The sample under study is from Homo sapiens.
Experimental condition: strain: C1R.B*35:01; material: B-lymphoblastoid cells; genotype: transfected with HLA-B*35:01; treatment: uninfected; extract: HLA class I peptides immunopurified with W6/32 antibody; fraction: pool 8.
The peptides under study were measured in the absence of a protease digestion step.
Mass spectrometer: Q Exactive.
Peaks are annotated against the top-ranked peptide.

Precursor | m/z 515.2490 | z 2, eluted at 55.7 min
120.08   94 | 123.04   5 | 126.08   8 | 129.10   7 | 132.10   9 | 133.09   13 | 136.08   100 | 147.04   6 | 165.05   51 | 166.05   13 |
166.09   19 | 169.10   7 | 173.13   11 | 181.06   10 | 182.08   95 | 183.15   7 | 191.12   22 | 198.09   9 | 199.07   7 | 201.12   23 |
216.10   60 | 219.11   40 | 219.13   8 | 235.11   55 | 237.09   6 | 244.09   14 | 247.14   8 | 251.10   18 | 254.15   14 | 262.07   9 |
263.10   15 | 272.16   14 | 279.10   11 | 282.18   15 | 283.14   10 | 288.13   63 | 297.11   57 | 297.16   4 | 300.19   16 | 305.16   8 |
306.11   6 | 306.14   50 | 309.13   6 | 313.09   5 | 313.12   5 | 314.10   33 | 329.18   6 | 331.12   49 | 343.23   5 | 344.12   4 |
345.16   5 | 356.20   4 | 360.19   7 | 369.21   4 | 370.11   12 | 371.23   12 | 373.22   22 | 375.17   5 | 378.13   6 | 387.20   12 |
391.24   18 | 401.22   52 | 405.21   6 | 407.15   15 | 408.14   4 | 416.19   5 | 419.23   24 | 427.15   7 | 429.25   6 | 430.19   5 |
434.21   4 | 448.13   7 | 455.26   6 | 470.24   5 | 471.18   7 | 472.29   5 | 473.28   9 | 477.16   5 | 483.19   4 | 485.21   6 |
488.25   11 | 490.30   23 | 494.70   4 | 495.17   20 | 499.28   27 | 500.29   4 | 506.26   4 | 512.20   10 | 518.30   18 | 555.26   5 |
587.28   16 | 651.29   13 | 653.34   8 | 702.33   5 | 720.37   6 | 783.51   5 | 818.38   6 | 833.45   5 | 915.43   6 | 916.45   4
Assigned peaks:
y1 182.08
y2 297.11
y4 512.20
b2 219.11
b3 306.14
b4 419.23
b5 518.30
y2-H2O 279.10
y3-H2O 407.15
y3-NH3 408.14
y4-NH3 495.17
b3-H2O 288.13
b4-H2O 401.22
b5-H2O 500.29
a2 191.12
a4 391.24
a5 490.30
int ASL-H2O 254.15
int ASL 272.16
int SLV-H2O 282.18
int SLV 300.19
int SQD 331.12
int ASLV 371.23
int VSQD 430.19
imm(Y) 136.08
Candidate: FASLVSQDY
Confidence in the match: almost certain
Alternatives: none in contention
Modified residues: none | Formula: C47H68N10O16 | Precursor mass error: +1.9 ppm | Intensity explained: 46% | Bond coverage: 6 of 8 | Protein match: Mediator of RNA polymerase II transcription subunit 28 (MED28, Q9H204) | Residues: 56-64 | Species: Homo sapiens | Stretches of unproven order: F1-A2, S6-Q7